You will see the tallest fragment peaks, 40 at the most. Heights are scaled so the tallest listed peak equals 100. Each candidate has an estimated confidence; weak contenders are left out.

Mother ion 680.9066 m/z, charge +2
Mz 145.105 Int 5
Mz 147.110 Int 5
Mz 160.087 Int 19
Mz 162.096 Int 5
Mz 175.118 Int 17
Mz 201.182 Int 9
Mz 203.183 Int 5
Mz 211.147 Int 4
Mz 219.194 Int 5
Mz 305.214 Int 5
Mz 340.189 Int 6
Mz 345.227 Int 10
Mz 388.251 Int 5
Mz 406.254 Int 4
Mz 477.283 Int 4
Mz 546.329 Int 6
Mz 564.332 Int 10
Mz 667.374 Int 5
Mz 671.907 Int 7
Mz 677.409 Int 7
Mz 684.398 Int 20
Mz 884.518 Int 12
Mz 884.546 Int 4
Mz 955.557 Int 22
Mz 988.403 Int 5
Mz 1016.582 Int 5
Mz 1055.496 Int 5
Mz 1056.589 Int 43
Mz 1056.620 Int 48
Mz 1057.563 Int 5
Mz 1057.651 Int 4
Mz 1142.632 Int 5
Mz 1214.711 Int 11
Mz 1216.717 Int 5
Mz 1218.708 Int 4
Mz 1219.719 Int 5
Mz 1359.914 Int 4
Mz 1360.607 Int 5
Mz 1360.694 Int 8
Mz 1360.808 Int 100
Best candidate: [iTRAQ8plex]-TASIPLEAVR, secure
Modified residues: an iTRAQ 8-plex tag on the N-terminus; Elemental formula: C53[13C]7H105N16[15N]O18; Calculated monoisotopic mass: 1359.8029 Da; Precursor error: -3.1 ppm; Share of listed intensity explained: 49%; Bond coverage: 6 of 9; Source protein: Large ribosomal subunit protein mL38 (Mrpl38, Q8K2M0); Precursor neutral mass: 1359.799 Da; Residues the ladder does not order: P5-E7, A8-V9
Annotation: y1 175.118; cleaved tag 305.214; y3 345.227; b1 406.254; b3-H2O 546.329; b3 564.332; y6-NH3 667.374; p-H2O++ 671.907; b4 677.409; y6 684.398; y8 884.518; y9 955.557; b7 1016.582; p 1360.808

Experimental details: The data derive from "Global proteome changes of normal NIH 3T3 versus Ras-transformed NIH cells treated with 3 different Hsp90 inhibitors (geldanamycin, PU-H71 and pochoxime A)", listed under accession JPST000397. The sample comes from Mus musculus. The sample: material: cultured fibroblast cells; time: 24 h treatment; medium: DMEM with 10% fetal bovine serum; mixed in run: normal NIH-3T3 and Ras-transformed NIH-3T3 cells treated with vehicle (DMSO), geldanamycin, PU-H71 or pochoxime A. The proteins underwent trypsin digestion. MS instrument: TripleTOF 5600.